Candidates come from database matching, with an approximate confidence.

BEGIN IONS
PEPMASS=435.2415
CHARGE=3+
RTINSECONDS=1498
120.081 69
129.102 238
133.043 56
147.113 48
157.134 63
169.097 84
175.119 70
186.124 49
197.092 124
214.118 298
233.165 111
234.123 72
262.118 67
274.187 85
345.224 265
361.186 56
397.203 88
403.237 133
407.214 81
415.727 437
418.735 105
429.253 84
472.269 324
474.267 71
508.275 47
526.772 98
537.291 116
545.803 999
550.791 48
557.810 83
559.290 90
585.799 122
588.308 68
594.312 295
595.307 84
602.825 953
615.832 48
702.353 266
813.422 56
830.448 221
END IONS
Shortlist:
- VNFIKNNEAVR, 0.99
Molecular formula: C57H94N18O17
Calculated mass: 1302.7044 Da
Mass error: -1.4 ppm
Intensity explained: 76%
Measured neutral mass: 1302.703 Da
Residues whose order the peaks leave open: none
Peak labels:
120.081 Imm-F
175.119 y1
186.124 a2
197.092 b2-NH3
214.118 b2
234.123 int(NF-CO)
262.118 int(NF)
274.187 y2
345.224 y3
361.186 b3
407.214 b7-NH3(2+)
415.727 b7(2+)
472.269 y8(2+)
474.267 b4
537.291 y9-NH3(2+)
545.803 y9(2+)
588.308 y5
594.312 y10-NH3(2+)
602.825 y10(2+)
702.353 y6
813.422 b7-NH3
830.448 b7

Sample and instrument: Conditions of this sample: run type: standard. Fragmented by HCD. The sample consists of synthetic peptides.